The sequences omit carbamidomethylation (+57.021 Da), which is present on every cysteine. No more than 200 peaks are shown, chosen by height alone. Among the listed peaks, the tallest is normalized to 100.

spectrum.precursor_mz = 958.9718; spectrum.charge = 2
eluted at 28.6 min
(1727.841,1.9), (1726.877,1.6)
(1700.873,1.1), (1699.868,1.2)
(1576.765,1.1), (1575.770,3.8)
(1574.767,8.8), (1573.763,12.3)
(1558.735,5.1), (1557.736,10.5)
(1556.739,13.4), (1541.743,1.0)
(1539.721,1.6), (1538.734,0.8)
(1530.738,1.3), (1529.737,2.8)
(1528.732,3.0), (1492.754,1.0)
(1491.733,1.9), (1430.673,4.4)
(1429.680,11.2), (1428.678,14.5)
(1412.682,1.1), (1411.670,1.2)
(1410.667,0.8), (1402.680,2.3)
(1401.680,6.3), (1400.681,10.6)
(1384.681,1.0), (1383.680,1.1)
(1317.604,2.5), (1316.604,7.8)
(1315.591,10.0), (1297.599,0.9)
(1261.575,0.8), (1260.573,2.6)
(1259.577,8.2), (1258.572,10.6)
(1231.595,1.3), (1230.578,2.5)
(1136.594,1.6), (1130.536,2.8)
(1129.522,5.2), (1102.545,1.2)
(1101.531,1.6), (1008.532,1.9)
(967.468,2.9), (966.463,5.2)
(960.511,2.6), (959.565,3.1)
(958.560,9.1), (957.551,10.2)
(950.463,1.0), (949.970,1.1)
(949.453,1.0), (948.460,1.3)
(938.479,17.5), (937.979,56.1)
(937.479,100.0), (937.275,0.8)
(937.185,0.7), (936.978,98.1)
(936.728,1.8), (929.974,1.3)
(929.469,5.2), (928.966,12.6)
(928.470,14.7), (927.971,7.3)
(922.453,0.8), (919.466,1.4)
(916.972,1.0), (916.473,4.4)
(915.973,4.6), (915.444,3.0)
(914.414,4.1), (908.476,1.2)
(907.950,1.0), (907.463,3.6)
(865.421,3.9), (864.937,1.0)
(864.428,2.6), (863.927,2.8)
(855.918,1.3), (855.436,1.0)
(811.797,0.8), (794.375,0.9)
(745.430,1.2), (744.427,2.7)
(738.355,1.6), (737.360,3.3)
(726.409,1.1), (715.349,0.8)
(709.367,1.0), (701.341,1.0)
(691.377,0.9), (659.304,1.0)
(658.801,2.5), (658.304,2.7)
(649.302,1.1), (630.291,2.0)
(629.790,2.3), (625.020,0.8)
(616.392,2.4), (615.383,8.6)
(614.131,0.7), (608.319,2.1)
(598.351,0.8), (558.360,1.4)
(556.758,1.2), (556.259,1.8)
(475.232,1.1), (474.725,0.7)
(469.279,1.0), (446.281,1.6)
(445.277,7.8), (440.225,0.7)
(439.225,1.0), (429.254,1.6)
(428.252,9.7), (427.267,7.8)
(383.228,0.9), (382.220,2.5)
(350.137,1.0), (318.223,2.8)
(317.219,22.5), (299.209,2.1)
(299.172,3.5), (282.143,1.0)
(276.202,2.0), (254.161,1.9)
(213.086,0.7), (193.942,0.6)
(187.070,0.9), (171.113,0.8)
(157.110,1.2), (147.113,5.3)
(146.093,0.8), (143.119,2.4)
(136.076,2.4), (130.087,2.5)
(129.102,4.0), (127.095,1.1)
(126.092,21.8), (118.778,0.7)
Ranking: {"RPQPEEGATYEGIQK(+86.00)K": "99%"}
Calculated mass: 1915.9276 Da
Precursor error: +0.8 ppm
Matched intensity: 27%
Backbone bonds with an ion: 13 of 15
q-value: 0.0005
Protein's organism: Mus musculus
Precursor neutral mass: 1915.929 Da
Residues whose order the peaks leave open: R1-P2, P4-E5
Interpreted peaks: 1428.678 -> b13 | 1556.739 -> b14 | 1429.680 -> b13 13C | 1258.572 -> b11 | 1400.681 -> a13 | 1557.736 -> b14 13C | 1315.591 -> b12 | 1259.577 -> b11 13C | 1316.604 -> b12 13C | 1401.680 -> a13 13C | 147.113 -> y1 | 1129.522 -> b10 | 966.463 -> b9 | 1558.735 -> b14 13C2 | 1430.673 -> b13 13C2 | 129.102 -> y1-H2O | 865.421 -> b8 | 299.172 -> internal GIQ | 737.360 -> b6 | 967.468 -> b9 13C | 1130.536 -> b10 13C | 658.304 -> b12^2 | 1260.573 -> b11 13C2 | 382.220 -> b3 | 658.801 -> b12^2 13C | 1317.604 -> b12 13C2 | 1230.578 -> a11 | 130.087 -> y1-NH3 | 136.076 -> Imm-Y | 1402.680 -> a13 13C2 | 629.790 -> b11^2 | 608.319 -> b5 | 630.291 -> b11^2 13C | 254.161 -> b2 | 556.259 -> b10-H2O^2 | 1539.721 -> b14-NH3 | 1101.531 -> a10 | 948.460 -> b9-H2O | 556.758 -> b10-H2O^2 13C | 1411.670 -> b13-H2O 13C | 949.970 -> p-H2O^2 | 1412.682 -> b13-H2O 13C2 | 649.302 -> b12-H2O^2 | 950.463 -> p-H2O^2 13C | 350.137 -> internal YEG | 709.367 -> a6 | 659.304 -> b12^2 13C2 | 794.375 -> b7 | 1410.667 -> b13-H2O | 1261.575 -> b11 13C3 | 1538.734 -> b14-H2O | 474.725 -> b9-H2O^2

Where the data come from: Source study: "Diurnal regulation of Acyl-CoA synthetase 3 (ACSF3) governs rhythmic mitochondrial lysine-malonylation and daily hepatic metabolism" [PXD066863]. Sampled organism(s): Mus musculus. The sample: material: liver; genotype: Acsf3 knockdown (sh-Acsf3); time: 21 hour; extract: anti-malonyl-lysine antibody enrichment; spike-in: heavy SILAC liver reference mix. Peptides were generated by digestion with trypsin. MS2 spectra: HCD, acquired on Orbitrap Exploris 480.